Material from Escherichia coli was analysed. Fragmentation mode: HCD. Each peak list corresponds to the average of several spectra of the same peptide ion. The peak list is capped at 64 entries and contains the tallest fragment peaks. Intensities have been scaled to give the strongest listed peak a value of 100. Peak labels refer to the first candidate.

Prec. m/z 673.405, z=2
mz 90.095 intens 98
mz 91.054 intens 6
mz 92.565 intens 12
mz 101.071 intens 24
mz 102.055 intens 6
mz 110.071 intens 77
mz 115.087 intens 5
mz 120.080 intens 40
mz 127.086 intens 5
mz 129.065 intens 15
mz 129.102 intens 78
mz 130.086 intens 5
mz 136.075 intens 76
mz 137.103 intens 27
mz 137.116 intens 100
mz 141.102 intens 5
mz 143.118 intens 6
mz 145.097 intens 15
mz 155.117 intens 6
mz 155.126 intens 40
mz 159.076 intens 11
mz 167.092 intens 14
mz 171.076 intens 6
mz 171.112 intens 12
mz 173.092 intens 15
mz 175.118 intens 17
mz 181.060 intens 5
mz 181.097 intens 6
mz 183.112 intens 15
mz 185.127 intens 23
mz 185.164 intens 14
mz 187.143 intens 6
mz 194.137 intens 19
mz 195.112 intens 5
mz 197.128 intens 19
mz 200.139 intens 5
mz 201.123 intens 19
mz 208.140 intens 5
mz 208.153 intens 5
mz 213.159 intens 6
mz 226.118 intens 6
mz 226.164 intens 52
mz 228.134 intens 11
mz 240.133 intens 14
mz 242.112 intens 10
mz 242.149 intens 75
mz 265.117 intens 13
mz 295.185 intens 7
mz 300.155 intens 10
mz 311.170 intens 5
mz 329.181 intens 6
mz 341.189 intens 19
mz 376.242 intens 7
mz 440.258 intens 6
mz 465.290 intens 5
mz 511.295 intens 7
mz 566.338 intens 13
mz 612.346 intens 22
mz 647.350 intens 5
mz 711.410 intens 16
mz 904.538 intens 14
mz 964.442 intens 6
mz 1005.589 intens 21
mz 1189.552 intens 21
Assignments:
* 155.126 = y1 +K[Label:13C(6)15N(2)]
* 226.164 = y2 +A
* 341.189 = y3 +D
* 440.258 = y4 +V
* 511.295 = y5 +A
* 612.346 = y6 +T
* 711.410 = y7 +V
* 904.538 = y9 +GK[Label:13C(6)15N(2)]
* 129.065 = b2 +GA
* 242.149 = b3 +I
* 137.116 = y1-H2O
* 208.153 = y2-H2O
* 101.071 = a2
* 295.185 = TGK[Label:13C(6)15N(2)] internal
Match: GAIVTGK[Label:13C(6)15N(2)]VTAVDAK[Label:13C(6)15N(2)] 99%
Chemical formula: C46[13C]12H104N12[15N]4O19
Bonds covered: 10 of 13
Source protein: Small ribosomal subunit protein bS1 (rpsA, P0AG67)
Species: Escherichia coli